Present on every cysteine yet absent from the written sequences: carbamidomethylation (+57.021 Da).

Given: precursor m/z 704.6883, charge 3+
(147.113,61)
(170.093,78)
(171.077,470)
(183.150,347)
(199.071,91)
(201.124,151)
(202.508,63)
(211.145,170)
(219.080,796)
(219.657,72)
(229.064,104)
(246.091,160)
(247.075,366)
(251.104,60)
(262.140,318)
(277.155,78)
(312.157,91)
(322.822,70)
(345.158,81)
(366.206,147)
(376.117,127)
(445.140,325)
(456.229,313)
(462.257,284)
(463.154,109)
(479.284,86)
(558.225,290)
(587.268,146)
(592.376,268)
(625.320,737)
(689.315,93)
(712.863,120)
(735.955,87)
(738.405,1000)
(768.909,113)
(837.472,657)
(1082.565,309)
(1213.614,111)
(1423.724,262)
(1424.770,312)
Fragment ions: 147.113: y1, 262.140: y2, 462.257: y4, 625.320: y5, 738.405: y6, 837.472: y7, 1082.565: y9, 1423.724: y12, 768.909: y13^2, 247.075: b2, 376.117: b3, 463.154: b4, 689.315: b6, 229.064: b2-H2O, 445.140: b4-H2O, 558.225: b5-H2O, 219.080: a2, 183.150: int LP-CO, 201.124: int SL, 211.145: int LP, 246.091: int MN, 251.104: int YS, 277.155: int IY, 345.158: int NMV, 456.229: int PLMN, 587.268: int PLMNM
Likeliest peptide: DMESLLPLMNMVIYSIDK (prob. 99%)
PTMs: none
Elemental formula: C93H154N20O29S3
Theoretical neutral mass: 2111.0353 Da
Bond coverage: 12 of 17
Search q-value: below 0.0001
Protein match: PAT complex subunit CCDC47 (Ccdc47, Q9D024)
Protein's organism: Mus musculus

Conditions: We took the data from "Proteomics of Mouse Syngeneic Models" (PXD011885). Source species: Mus musculus. Sample details: strain: F9; tumor type: teratocarcinoma; extract: membrane-enriched fraction. Digestion of the proteins employed trypsin. Peptides were fragmented with HCD and the spectra were recorded on Q Exactive.